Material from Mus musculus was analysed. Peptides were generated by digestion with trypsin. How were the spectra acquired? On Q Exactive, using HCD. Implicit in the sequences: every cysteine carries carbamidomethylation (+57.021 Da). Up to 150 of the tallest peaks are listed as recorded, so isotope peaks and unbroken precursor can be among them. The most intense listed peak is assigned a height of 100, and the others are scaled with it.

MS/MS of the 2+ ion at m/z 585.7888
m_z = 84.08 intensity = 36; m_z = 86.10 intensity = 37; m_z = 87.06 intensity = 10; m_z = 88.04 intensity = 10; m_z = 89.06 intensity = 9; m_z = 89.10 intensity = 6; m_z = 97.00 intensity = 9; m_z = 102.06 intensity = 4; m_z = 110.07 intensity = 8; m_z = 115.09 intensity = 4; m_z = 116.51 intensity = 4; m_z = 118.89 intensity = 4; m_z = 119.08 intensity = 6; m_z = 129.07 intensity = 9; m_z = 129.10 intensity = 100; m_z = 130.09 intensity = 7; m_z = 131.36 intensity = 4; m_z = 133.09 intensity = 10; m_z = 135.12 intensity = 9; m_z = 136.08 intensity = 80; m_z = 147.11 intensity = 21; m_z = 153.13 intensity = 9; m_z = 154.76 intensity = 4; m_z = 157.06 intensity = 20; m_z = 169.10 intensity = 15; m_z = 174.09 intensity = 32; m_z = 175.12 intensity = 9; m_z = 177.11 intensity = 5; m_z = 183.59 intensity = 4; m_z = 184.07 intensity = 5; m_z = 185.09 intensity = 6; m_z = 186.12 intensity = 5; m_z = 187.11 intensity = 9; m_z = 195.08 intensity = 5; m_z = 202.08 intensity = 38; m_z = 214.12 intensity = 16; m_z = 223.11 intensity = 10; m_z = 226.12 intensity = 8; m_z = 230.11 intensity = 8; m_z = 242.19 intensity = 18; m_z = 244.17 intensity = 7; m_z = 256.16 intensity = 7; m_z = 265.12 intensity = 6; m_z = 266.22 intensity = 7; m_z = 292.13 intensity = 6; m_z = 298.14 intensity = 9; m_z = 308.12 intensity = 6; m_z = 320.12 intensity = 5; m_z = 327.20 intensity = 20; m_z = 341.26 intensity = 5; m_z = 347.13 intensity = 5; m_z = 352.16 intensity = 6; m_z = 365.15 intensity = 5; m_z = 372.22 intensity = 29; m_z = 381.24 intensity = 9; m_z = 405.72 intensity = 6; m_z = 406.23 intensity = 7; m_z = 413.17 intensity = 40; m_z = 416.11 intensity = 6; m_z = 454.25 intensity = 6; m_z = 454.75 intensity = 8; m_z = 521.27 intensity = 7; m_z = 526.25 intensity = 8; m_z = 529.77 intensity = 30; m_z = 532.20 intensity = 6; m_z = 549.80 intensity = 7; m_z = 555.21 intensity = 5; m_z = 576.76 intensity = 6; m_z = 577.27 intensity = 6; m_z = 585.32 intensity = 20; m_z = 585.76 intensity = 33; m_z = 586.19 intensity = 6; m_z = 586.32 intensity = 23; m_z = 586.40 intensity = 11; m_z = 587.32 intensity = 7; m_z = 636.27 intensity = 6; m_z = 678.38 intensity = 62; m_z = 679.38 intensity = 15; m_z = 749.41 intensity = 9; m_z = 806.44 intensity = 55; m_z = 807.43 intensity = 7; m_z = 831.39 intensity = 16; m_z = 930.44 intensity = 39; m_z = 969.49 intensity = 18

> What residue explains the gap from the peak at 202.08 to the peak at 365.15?
Difference 163.07, in line with tyrosine (Y) (residue mass 163.06).

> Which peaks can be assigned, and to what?
153.13: y1, 266.22: y2, 381.24: y3, 678.38: y6, 749.41: y7, 806.44: y8, 969.49: y9, 202.08: b2, 365.15: b3, 135.12: y1-18, 184.07: b2-18, 347.13: b3-18, 87.06: a1, 174.09: a2, 577.27: p-17^2, 226.12: int GAP, 292.13: int YGA, 298.14: int PAE, 308.12: int SYG, 413.17: int PAED, 526.25: int PAEDI, 86.10: imm. L/I, 88.04: imm. D, 102.06: imm. E, 136.08: imm. Y, 679.38: y6 iso1, 807.43: y8 iso1

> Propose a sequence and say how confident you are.
#1 NSYGAPAEDIK(+6.02): almost certain, 99%